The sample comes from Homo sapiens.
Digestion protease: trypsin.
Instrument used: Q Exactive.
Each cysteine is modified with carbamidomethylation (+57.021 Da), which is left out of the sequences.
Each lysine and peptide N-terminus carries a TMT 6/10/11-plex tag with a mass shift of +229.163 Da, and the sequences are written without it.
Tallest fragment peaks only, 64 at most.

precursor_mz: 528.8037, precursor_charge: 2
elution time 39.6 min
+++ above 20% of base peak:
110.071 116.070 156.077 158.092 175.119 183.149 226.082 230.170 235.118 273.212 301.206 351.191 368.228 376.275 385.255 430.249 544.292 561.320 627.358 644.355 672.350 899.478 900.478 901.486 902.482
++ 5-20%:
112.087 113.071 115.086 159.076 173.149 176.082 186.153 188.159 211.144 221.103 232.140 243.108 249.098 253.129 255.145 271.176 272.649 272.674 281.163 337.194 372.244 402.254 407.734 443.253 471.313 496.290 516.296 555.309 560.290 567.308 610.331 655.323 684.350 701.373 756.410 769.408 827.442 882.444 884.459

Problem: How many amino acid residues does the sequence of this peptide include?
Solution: The peptide has 7 residues.

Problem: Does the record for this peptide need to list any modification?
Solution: No modification to report.

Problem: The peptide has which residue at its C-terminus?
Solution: Arginine (R).

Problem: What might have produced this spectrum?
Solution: AENQPIR, secure, 99%

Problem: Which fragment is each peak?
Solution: 175.12 is y1; 385.26 is y3; 627.36 is y5; 301.21 is b1; 430.25 is b2; 544.29 is b3; 672.35 is b4; 769.41 is b5; 158.09 is y1-NH3; 271.18 is y2-NH3; 368.23 is y3-NH3; 496.29 is y4-NH3; 610.33 is y5-NH3; 655.32 is b4-NH3; 273.21 is a1; 402.25 is a2; 516.30 is a3; 644.36 is a4; 112.09 is imm. R-NH3; 230.17 is intact tag

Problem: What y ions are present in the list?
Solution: y1, y3 and y5.

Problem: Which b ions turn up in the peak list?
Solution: b1, b2, b3, b4 and b5.

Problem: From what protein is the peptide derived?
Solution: Leucine-rich PPR motif-containing protein, mitochondrial (LRPPRC, P42704), residues 673 to 679.